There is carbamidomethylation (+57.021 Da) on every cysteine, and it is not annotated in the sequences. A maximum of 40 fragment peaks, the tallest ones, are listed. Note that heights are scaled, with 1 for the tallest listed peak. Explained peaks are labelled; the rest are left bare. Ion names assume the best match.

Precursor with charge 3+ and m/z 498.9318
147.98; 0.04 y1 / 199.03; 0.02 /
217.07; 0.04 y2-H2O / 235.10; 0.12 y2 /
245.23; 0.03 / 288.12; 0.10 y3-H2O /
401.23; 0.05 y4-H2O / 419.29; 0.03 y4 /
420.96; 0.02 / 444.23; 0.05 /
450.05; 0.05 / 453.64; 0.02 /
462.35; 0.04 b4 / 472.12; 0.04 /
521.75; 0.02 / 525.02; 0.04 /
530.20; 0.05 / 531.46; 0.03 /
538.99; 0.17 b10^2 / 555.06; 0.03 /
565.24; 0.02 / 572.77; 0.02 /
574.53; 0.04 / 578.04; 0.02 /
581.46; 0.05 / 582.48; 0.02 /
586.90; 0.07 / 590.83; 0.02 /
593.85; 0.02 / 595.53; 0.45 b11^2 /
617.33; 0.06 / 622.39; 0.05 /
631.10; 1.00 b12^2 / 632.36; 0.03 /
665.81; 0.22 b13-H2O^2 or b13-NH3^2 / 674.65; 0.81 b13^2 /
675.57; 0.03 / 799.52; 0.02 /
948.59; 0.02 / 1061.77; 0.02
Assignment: KYGLKSNDAVLASE
Probability: 99%
PTMs: none
Chemical formula: C65H107N17O23
Theoretical neutral mass: 1493.7726 Da
Share of listed intensity explained: 77%
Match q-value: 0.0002
Protein match: Adenosine kinase (ado1, P78825)
Position in protein: 27-40
Species: Schizosaccharomyces pombe
Order taken from the database: K1-L4, K5-V10

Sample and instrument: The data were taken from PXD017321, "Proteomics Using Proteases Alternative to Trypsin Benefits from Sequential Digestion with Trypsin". Sampled organism(s): Schizosaccharomyces pombe OY26. The sample: strain: oy26; material: whole cell lysate; extract: in-gel digest with GluC. Protease for the digest: Glu-C. Note that the data were acquired on LTQ Orbitrap Elite with CID fragmentation. Fragment masses are of low resolution, good to about 0.5 m/z.